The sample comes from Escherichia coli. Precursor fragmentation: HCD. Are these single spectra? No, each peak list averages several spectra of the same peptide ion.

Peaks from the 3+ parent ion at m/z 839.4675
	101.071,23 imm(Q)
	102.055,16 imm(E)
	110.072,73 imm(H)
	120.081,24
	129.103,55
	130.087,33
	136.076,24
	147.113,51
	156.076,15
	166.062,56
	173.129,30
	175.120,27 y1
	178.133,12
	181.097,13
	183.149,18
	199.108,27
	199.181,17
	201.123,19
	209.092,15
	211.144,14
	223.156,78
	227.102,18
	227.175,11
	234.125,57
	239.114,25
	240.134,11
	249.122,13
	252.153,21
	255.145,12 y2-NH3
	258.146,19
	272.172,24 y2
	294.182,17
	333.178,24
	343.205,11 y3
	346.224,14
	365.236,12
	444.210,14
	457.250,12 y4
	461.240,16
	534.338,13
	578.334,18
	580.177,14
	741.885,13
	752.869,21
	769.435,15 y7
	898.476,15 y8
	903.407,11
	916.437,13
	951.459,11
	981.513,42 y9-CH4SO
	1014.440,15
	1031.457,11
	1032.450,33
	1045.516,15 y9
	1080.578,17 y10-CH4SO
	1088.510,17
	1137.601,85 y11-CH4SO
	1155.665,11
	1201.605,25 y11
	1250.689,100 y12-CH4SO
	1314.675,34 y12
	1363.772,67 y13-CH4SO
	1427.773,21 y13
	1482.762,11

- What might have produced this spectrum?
  #1 LNQAKGARLHILGVM[Oxidation]EQAINAPR	near certain

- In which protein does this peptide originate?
  Polyribonucleotide nucleotidyltransferase (pnp, P05055), residues 523 to 545.

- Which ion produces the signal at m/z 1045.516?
  m/z 1045.516 = y9; the last 9 residues (MEQAINAPR), charge 1+.